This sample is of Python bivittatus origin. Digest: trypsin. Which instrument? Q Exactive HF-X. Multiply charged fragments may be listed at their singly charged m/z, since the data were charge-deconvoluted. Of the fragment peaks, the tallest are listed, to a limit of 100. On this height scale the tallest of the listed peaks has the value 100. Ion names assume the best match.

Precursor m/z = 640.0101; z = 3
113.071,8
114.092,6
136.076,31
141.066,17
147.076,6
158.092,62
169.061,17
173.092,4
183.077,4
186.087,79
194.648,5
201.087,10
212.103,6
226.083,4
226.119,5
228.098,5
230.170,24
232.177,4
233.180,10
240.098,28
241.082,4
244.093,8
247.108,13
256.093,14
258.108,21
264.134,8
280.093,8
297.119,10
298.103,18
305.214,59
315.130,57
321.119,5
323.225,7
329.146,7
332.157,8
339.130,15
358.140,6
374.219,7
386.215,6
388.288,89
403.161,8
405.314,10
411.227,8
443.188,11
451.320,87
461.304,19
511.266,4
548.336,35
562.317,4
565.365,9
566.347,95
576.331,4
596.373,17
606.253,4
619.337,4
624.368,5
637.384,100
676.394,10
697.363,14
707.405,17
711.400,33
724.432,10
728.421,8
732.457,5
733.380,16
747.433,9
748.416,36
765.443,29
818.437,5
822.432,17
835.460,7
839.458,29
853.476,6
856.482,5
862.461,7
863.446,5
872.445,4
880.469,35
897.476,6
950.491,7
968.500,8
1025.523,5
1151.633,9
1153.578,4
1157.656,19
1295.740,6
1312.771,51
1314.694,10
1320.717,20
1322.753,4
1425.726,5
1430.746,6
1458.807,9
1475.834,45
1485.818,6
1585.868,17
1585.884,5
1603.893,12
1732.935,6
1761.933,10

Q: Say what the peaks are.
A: y1 at 451.320 | y2 at 566.347 | y3 at 637.384 | y4 at 765.443 | y5 at 880.469 | y6 at 1312.771 | y7 at 1475.834 | y8 at 1603.893 | y9 at 1732.935 | b2 at 186.087 | b3 at 315.130 | b4 at 443.188 | b5 at 606.253 | b7 at 1153.578 | y2-H2O at 548.336 | y4-H2O at 747.433 | y4-NH3 at 748.416 | y4-H2O 2+ at 374.219 | y5-H2O at 862.461 | y5-NH3 at 863.446 | y6-NH3 at 1295.740 | y7-NH3 at 1458.807 | y8-H2O at 1585.884 | b2-NH3 at 169.061 | b3-H2O at 297.119 | b3-NH3 at 298.103 | b6-NH3 2+ at 511.266 | a2 at 158.092 | internal-AE-CO at 173.092 | internal-AE-H2O at 183.077 | internal-AE at 201.087 | internal-EQ-H2O at 240.098 | internal-DQ at 244.093 | internal-EQ at 258.108 | internal-AEQ at 329.146 | internal-YK(+304.21) at 596.373 | internal-K(+304.21)DQ at 676.394 | internal-YK(+304.21)D at 711.400 | internal-QYK(+304.21) at 724.432 | internal-QYK(+304.21)D at 839.458 | internal-EQYK(+304.21) at 853.476 | Y immonium at 136.076 | intact tag at 305.214

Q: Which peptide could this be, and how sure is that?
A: {"NAEQYK(+304.21)DQADK(+304.21)": "99%"}